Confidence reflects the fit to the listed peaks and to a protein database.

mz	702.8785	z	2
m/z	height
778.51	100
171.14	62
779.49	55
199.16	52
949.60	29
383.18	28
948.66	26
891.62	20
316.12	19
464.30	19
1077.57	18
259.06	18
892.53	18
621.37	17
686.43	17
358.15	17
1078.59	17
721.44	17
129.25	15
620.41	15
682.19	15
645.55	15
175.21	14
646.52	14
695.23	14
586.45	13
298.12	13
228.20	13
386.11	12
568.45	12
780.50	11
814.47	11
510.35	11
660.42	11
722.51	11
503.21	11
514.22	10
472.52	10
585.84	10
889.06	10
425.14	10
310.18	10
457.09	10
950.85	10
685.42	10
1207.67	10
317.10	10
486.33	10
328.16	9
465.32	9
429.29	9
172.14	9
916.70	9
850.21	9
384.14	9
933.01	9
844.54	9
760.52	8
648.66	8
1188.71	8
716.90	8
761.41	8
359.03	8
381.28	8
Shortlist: {"VVEEGIGTGVFAAR": 0.99}
Monoisotopic mass: 1403.7409 Da; Precursor error: +1.1 ppm; Share of listed intensity explained: 45%; Backbone bonds with an ion: 9 of 13; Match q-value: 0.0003; Observed mass: 1403.742 Da; Order not fixed by the main ion series: G9-V10, F11-A13
Annotation:
175.21: y1
464.30: y4
620.41: y6
721.44: y7
778.51: y8
891.62: y9
948.66: y10
1077.57: y11
199.16: b2
328.16: b3
514.22: b5
228.20: y2-H2O
310.18: b3-H2O
171.14: a2
429.29: a4
486.33: a5
814.47: a9
779.49: y8 isotope

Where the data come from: The sample was prepared from Methylorubrum extorquens PA1. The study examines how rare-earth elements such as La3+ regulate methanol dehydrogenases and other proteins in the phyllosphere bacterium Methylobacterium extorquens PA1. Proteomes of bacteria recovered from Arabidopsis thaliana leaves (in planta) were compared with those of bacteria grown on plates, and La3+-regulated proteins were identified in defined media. Sample details: strain: PA1; material: bacterial cells. The proteins were cleaved with trypsin. Acquisition details: instrument Orbitrap Fusion, fragmentation HCD. Low-resolution MS/MS; allow 0.5 m/z on fragment masses.